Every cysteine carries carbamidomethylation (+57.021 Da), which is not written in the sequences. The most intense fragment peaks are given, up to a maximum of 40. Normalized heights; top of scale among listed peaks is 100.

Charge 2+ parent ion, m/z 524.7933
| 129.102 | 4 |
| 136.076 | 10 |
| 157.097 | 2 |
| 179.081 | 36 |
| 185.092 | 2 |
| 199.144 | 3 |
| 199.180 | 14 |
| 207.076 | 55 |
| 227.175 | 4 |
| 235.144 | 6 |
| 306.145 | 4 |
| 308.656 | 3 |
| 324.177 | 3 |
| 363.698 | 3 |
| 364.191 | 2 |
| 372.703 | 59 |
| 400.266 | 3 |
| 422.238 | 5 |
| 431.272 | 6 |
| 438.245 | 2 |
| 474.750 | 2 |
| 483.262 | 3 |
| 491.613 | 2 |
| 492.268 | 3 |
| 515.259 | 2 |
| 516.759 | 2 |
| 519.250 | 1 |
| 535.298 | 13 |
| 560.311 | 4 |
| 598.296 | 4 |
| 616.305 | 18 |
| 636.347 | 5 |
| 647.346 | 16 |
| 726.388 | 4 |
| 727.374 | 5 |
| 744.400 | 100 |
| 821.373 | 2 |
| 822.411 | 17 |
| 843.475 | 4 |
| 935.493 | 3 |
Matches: {"LLGETPPHGK": "90%"}
Modifications: none
Molecular formula: C47H77N13O14
Precursor mass error: +0.7 ppm
Intensity explained: 14%
Protein match: THO complex subunit 1 (LOC113497534, A0A7E5VXS5)
Order taken from the database: G3-E4, P7-K10
Assignments:
- 438.245: y4
- 535.298: y5
- 636.347: y6
- 822.411: y8
- 935.493: y9
- 227.175: b2
- 129.102: y1-H2O
- 199.180: a2

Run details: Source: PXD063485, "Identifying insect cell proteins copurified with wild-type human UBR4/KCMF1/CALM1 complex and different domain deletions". Organism of origin: Trichoplusia ni. The sample: strain: High Five cells; material: purified recombinant human UBR4/KCMF1/CALM1 complex with copurified insect proteins; extract: HisTrap affinity and size-exclusion purification. enzyme=trypsin. Fragmentation by HCD; spectra measured on Orbitrap Exploris 480.